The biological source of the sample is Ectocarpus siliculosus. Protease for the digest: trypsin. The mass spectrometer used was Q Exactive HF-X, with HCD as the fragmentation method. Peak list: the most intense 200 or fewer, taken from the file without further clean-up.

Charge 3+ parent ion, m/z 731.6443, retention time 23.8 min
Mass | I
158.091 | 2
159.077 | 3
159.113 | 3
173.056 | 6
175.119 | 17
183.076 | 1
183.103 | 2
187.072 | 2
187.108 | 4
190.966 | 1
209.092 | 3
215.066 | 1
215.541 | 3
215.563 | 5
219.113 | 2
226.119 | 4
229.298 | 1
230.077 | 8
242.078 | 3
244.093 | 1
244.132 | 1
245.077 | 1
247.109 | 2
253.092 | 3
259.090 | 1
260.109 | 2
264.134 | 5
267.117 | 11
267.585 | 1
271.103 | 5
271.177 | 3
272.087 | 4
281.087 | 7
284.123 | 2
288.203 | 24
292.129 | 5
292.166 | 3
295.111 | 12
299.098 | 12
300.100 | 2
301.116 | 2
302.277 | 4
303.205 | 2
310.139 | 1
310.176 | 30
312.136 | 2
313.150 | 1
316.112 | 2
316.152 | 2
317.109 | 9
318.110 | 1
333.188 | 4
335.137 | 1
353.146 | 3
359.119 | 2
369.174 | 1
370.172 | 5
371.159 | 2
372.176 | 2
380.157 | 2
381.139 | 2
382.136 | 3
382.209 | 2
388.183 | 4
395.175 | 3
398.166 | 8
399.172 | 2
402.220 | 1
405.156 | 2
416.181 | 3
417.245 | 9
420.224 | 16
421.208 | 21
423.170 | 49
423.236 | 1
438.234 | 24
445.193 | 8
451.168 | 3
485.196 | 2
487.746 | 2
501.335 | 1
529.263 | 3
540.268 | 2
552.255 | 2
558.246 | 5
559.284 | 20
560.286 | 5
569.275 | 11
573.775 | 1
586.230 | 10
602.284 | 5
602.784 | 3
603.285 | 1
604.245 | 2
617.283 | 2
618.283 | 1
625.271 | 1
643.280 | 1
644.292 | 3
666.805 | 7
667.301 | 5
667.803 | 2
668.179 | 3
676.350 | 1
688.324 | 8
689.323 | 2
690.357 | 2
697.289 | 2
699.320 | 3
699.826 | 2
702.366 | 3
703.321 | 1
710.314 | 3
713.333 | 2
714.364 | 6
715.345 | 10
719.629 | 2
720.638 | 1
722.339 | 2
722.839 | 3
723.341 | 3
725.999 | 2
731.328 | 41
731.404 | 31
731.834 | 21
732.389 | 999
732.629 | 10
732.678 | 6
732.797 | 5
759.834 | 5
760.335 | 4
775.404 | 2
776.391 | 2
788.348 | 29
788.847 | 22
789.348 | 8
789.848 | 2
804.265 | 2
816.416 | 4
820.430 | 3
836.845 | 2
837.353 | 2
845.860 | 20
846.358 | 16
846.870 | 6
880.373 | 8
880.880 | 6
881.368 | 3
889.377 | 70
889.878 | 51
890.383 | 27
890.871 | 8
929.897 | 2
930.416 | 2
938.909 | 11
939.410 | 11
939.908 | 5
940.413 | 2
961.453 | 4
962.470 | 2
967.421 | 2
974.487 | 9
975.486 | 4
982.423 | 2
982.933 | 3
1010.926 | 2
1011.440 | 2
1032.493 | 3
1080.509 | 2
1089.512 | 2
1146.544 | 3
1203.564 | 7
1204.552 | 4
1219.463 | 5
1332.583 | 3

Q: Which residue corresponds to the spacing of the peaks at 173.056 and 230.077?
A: It works out to 57.021, which fits glycine (G) (residue mass 57.021).

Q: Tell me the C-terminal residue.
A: R (arginine).

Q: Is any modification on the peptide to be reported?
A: No, there is none to report.

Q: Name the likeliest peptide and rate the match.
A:
* GDGSVSDGGEEGGDGTKEPESAR 99%

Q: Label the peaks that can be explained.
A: {"175.119": "y1", "333.188": "y3", "559.284": "y5", "688.324": "y6", "816.416": "y7", "974.487": "y9", "487.746": "y9(2+)", "1089.512": "y10", "1146.544": "y11", "573.775": "y11(2+)", "1203.564": "y12", "602.284": "y12(2+)", "1332.583": "y13", "666.805": "y13(2+)", "759.834": "y15(2+)", "788.348": "y16(2+)", "845.860": "y17(2+)", "889.377": "y18(2+)", "938.909": "y19(2+)", "982.423": "y20(2+)", "1010.926": "y21(2+)", "173.056": "b2", "230.077": "b3", "317.109": "b4", "416.181": "b5", "158.091": "y1-NH3", "836.845": "y17-H2O(2+)", "837.353": "y17-NH3(2+)", "880.373": "y18-H2O(2+)", "929.897": "y19-H2O(2+)", "299.098": "b4-H2O", "398.166": "b5-H2O", "485.196": "b6-H2O", "388.183": "a5", "159.077": "GT internal", "159.113": "SV-CO internal", "187.072": "GE internal", "187.108": "SV internal", "244.093": "GGE internal", "259.090": "EE internal", "316.112": "GEE internal", "359.119": "DGGE internal", "300.100": "b4-H2O+i", "318.110": "b4+i", "399.172": "b5-H2O+i", "560.286": "y5+i", "602.784": "y12(2+)+i", "603.285": "y12(2+)+2i", "667.301": "y13(2+)+i", "667.803": "y13(2+)+2i", "689.323": "y6+i", "760.335": "y15(2+)+i", "788.847": "y16(2+)+i", "789.348": "y16(2+)+2i", "789.848": "y16(2+)+3i", "846.358": "y17(2+)+i", "880.880": "y18-H2O(2+)+i", "889.878": "y18(2+)+i", "890.383": "y18(2+)+2i", "939.410": "y19(2+)+i", "939.908": "y19(2+)+2i", "940.413": "y19(2+)+3i", "975.486": "y9+i", "982.933": "y20(2+)+i"}

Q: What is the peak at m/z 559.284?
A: m/z 559.284 is y5: the last 5 residues (PESAR), charge 1+.

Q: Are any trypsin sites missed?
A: Missed cleavage count: 1; located after K17.